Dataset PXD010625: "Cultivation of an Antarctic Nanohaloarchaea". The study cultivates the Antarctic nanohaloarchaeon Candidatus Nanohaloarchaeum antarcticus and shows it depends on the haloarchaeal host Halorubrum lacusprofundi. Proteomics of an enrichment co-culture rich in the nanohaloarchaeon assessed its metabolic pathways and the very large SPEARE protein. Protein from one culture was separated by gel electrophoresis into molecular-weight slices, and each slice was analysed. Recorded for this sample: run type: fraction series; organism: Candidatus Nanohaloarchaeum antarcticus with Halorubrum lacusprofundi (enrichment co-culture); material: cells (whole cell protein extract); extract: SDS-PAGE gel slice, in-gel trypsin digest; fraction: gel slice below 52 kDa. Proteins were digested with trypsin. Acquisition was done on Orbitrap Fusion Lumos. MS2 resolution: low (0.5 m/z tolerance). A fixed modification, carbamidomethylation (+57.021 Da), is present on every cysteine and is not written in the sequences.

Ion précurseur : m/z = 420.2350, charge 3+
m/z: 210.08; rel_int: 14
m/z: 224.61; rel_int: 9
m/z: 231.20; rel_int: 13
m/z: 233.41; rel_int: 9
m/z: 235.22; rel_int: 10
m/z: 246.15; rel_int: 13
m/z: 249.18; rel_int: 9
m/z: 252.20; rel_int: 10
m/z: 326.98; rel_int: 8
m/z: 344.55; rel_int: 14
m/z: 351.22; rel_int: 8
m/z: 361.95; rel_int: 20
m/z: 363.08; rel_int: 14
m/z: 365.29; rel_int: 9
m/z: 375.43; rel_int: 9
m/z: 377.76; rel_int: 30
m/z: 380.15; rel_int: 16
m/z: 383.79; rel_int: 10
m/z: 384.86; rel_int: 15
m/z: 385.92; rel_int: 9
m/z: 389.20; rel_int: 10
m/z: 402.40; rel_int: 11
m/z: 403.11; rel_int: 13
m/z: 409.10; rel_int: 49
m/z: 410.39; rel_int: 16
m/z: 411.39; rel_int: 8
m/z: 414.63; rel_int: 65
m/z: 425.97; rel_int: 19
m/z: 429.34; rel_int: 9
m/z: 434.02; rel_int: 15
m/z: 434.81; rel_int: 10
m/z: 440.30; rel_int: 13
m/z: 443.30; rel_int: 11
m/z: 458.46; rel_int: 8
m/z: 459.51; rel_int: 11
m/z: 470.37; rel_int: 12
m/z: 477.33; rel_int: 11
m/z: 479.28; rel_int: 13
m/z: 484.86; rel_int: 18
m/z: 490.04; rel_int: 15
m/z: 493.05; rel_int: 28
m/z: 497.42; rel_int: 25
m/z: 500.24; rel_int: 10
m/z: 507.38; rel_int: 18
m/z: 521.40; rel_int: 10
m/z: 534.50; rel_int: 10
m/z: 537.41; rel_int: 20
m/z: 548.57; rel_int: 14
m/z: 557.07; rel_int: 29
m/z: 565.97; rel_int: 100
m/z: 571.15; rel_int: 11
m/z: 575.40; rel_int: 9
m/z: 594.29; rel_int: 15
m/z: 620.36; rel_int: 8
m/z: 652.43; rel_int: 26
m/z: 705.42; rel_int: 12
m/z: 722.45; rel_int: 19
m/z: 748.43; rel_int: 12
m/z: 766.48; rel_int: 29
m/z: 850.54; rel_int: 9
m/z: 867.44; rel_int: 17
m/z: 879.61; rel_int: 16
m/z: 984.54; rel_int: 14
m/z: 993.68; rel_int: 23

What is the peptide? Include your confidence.
KHNINDKYVK
Certainty: secure
Runners-up: -

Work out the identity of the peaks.
246.15: y2, 249.18: b2-NH3, 326.98: y5²⁺, 361.95: b6²⁺, 380.15: b3, 383.79: y6²⁺, 409.10: y3, 414.63: precursor-H2O³⁺, 425.97: b7²⁺, 440.30: y7²⁺, 497.42: y8²⁺, 507.38: b8²⁺, 537.41: y4, 557.07: b9²⁺ or y9-H2O²⁺, 565.97: y9²⁺, 652.43: y5, 722.45: b6, 766.48: y6, 850.54: b7, 879.61: y7, 993.68: y8

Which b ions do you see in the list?
b3, b6, b7 and b8.

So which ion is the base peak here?
m/z: 565.97 | Ion: y9²⁺ | Description: the last 9 residues (HNINDKYVK), charge 2+